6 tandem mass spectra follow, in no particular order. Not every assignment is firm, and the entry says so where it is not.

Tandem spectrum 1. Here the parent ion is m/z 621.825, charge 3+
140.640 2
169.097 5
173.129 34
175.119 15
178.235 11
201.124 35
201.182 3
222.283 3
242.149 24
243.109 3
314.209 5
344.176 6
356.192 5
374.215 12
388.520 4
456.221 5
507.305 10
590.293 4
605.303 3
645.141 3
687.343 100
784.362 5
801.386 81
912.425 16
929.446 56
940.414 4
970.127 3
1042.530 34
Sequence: no reliable match
Measured neutral mass: 1862.453 Da

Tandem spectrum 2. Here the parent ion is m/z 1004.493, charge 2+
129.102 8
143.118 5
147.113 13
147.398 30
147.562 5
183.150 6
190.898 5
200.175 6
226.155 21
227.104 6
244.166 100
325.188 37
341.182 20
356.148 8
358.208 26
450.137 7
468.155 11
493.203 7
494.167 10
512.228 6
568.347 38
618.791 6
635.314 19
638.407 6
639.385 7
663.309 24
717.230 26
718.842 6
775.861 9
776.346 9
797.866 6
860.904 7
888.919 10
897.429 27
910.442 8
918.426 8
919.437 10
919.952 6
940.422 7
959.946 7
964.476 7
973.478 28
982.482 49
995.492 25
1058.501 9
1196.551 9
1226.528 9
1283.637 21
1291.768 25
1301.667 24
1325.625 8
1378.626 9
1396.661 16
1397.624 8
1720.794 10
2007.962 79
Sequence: no confident match
Measured neutral mass: 2006.971 Da

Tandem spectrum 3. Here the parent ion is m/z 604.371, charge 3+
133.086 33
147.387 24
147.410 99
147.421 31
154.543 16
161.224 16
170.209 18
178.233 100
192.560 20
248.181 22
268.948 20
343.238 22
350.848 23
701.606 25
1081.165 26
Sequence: no peptide assigned
Measured neutral mass: 1810.091 Da

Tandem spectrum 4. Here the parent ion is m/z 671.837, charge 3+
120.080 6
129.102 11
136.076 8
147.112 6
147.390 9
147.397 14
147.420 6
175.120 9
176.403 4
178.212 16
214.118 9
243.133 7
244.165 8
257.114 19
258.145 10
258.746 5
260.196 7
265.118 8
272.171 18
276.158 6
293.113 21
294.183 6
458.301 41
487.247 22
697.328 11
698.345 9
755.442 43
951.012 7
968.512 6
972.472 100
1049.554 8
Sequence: no reliable match
Measured neutral mass: 2012.489 Da

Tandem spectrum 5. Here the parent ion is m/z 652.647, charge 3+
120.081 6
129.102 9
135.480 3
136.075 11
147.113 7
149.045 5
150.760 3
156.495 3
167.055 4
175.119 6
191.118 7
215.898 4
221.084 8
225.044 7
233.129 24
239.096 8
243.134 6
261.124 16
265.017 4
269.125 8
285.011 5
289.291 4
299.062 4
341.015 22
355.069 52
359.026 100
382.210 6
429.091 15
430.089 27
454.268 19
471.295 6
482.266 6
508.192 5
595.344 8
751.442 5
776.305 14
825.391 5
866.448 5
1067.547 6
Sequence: none found
Measured neutral mass: 1954.919 Da

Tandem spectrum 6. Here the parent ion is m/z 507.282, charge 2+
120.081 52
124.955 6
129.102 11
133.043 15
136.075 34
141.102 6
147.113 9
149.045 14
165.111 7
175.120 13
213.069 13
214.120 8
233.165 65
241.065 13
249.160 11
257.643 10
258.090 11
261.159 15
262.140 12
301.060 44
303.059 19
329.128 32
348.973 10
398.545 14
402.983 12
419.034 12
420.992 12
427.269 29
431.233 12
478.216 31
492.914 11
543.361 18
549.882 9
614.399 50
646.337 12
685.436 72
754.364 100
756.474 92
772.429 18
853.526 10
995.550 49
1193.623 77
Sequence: C[+57.0215]PAAAALALR (near certain, 98%)
Chemical formula: C43H76N14O12S; Matched intensity: 33%; Bond coverage: 6 of 9; Protein: Importin-13 (LOC113495047, A0A7E5VMA3); Taxon: Trichoplusia ni; Measured neutral mass: 1012.549 Da
Fragment matches:
* 133.043 = a1
* 175.120 = y1
* 214.120 = internal AAA
* 258.090 = b2
* 329.128 = b3
* 427.269 = y9++
* 543.361 = y5
* 614.399 = y6
* 685.436 = y7
* 756.474 = y8
* 853.526 = y9

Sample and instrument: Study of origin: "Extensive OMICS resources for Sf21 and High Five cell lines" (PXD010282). The study's record names Spodoptera frugiperda and Trichoplusia ni. The digest was prepared with trypsin. Charge deconvolution was applied to those fragments whose charge was readable.